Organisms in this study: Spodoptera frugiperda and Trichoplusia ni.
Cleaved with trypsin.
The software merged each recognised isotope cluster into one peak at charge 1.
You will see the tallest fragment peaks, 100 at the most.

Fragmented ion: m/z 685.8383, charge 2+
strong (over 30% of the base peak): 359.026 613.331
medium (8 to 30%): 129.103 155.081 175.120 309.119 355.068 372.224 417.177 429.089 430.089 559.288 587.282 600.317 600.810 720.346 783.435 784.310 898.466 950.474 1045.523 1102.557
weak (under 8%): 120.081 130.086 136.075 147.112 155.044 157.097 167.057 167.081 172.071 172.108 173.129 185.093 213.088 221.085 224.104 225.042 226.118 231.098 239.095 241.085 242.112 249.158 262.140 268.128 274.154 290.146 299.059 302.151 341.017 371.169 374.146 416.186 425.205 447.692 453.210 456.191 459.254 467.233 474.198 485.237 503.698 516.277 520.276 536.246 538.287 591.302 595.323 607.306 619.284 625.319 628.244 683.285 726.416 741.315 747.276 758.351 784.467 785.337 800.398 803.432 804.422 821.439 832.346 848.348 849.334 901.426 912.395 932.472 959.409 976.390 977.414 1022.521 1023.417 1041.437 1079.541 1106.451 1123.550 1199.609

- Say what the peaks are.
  {"y1 +K": 147.112, "y4 +PGA": 372.224, "y5 +S": 459.254, "y6 +G": 516.277, "y7 +P": 613.331, "y8 +I": 726.416, "y9 +G": 783.435, "y10 +D": 898.466, "y11 +F": 1045.523, "y12 +G": 1102.557, "y13 +P": 1199.609, "y13(2+)": 600.317, "b2 +GN": 172.071, "b8": 758.351, "y1-H2O": 129.103, "y1-NH3": 130.086, "y7-H2O": 595.323, "y13-H2O(2+)": 591.302, "b2-NH3": 155.044, "b4-NH3": 309.119, "b5-NH3": 456.191, "b7-NH3": 628.244, "b8-NH3": 741.315, "PGS-H2O internal": 224.104, "PGA internal": 226.118, "PGS internal": 242.112, "PGF internal": 302.151, "PGFD internal": 417.177, "PGFDG internal": 474.198, "PGFDGI internal": 587.282, "immonium F": 120.081}

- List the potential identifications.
  GNPGFDGIPGSPGAK (confidence 0.99)

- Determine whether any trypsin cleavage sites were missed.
  Zero missed sites.

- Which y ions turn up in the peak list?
  y1, y4, y5, y6, y7, y8, y9, y10, y11, y12 and y13.